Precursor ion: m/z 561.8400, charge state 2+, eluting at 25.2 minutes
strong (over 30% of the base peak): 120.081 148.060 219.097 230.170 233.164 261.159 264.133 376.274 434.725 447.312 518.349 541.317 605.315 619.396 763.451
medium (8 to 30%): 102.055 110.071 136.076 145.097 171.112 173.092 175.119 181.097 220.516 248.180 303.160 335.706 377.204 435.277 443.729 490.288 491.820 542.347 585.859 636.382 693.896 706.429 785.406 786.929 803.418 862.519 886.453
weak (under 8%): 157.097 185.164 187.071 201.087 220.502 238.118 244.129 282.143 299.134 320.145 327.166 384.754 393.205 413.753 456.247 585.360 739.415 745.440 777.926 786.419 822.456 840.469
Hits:
1. FLVGSTAAK[+229.1629], probability 99%
Mods: a TMT 6/10/11-plex tag on K9; Elemental formula: C49[13C]4H88N11[15N]O14; Theoretical neutral mass: 1121.6647 Da; Bond coverage: 7 of 8; Protein: Universal stress protein (DQK91_02470, A0A6P1ZNJ7); Residues: 118-126; Observed mass: 1121.665 Da; Stretches of unproven order: F1-L2
Fragment matches: 376.274 -> y1+, 447.312 -> y2+, 518.349 -> y3+, 619.396 -> y4+, 706.429 -> y5+, 763.451 -> y6+, 862.519 -> y7+, 261.159 -> b2+, 745.440 -> y6-H2O+, 233.164 -> a2+, 145.097 -> int(TA-CO), 157.097 -> int(VG), 173.092 -> int(TA), 244.129 -> int(VGS), 120.081 -> F immonium, 230.170 -> whole tag

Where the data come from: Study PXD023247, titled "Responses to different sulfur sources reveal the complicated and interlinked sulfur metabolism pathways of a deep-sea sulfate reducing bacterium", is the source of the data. Material from Oceanidesulfovibrio marinus was analysed. Sample conditions: run type: fraction series; strain: CS1; material: cells. The sample was digested using trypsin. Instrument used: Q Exactive Plus. Fragmentation used: HCD.